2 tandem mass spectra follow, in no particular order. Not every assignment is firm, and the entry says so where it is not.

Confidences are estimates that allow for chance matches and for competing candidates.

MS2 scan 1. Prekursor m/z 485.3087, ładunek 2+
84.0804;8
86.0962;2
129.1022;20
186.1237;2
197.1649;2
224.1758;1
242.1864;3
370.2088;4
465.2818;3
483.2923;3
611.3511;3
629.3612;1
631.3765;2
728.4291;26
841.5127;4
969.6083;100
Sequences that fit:
* KLPSGKNIL, probability 60%
* KLPSGKLQV, probability 30%
Another sequence also explains some of the peaks.
Explained peaks, taking the likeliest candidate:
  969.6083 prec
  728.4291 y7
  84.0804 Imm-K-17
  370.2088 int(PSGK)
  841.5127 y8
  483.2923 b5
  242.1864 b2
  465.2818 b5-18
  86.0962 Imm-L/I
  631.3765 y6
  224.1758 b2-18

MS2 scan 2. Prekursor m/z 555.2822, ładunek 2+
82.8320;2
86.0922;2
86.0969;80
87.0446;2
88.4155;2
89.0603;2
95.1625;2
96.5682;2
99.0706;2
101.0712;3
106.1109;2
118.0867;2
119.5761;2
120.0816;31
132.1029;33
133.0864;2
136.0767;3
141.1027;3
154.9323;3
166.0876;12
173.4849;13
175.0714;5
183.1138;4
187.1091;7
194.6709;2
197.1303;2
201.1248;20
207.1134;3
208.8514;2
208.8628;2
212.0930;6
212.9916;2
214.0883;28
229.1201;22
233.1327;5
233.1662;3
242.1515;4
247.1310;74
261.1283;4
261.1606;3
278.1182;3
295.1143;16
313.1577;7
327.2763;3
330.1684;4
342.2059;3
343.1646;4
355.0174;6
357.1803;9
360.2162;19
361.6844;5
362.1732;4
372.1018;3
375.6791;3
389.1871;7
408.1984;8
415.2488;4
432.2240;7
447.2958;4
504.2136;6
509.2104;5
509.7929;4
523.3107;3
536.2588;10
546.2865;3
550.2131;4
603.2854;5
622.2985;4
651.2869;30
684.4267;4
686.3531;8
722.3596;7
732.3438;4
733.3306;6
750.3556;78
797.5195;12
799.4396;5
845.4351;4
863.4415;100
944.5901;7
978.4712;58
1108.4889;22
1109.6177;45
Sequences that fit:
* FM(+15.99)LQDVLDL, probability 65%
* FM(+15.99)LQDVIDL, probability 35%
The sequence fits with Ile and with Leu.
Explained peaks, taking the likeliest candidate:
  863.4415 b7
  86.0969 Imm-L/I
  750.3556 b6
  247.1310 y2
  978.4712 b8
  132.1029 y1
  120.0816 Imm-F
  651.2869 b5
  229.1201 y2-18
  360.2162 y3
  295.1143 b2
  536.2588 b4
  357.1803 int(LQD)
  408.1984 b3
  686.3531 b6-64
  722.3596 a6
  389.1871 int(M(+15.99)LQ)
  733.3306 b6-17
  504.2136 int(M(+15.99)LQD)
  233.1327 int(M(+15.99)L-28)
  799.4396 b7-64
  845.4351 b7-18
  732.3438 b6-18
  343.1646 int(QDV)
  242.1515 int(LQ)
  261.1283 int(M(+15.99)L)
  101.0712 Imm-Q
  546.2865 prec-18^2
  342.2059 y3-18

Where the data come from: The sample under study is from Homo sapiens. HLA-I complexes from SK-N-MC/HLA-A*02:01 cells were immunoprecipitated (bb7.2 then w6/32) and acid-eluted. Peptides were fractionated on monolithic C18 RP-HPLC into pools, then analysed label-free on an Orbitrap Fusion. Prep note: protease digestion skipped. The mass spectrometer was Orbitrap Fusion.